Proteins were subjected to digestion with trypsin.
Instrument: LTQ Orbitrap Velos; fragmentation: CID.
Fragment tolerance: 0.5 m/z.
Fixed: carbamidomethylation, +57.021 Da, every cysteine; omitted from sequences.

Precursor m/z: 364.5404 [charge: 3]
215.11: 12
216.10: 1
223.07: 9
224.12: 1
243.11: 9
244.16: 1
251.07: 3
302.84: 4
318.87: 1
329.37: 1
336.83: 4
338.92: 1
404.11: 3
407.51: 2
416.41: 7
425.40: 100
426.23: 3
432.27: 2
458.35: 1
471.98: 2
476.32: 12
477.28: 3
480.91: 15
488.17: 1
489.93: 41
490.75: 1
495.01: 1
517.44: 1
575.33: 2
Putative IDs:
- LEGTSSLTRK (0.99)
Modifications: none | Molecular formula: C45H82N14O17 | Observed mass: 1090.599 Da
Peak identities:
215.11: 12 "a2"
216.10: 1 "?"
223.07: 9 "?"
224.12: 1 "?"
243.11: 9 "b2"
244.16: 1 "?"
251.07: 3 "?"
302.84: 4 "y5 2+"
318.87: 1 "?"
329.37: 1 "?"
336.83: 4 "?"
338.92: 1 "?"
404.11: 3 "y3"
407.51: 2 "?"
416.41: 7 "?"
425.40: 100 "y8 2+"
426.23: 3 "?"
432.27: 2 "?"
458.35: 1 "?"
471.98: 2 "?"
476.32: 12 "?"
477.28: 3 "?"
480.91: 15 "y9-H2O 2+"
488.17: 1 "?"
489.93: 41 "y9 2+"
490.75: 1 "?"
495.01: 1 "?"
517.44: 1 "?"
575.33: 2 "b6"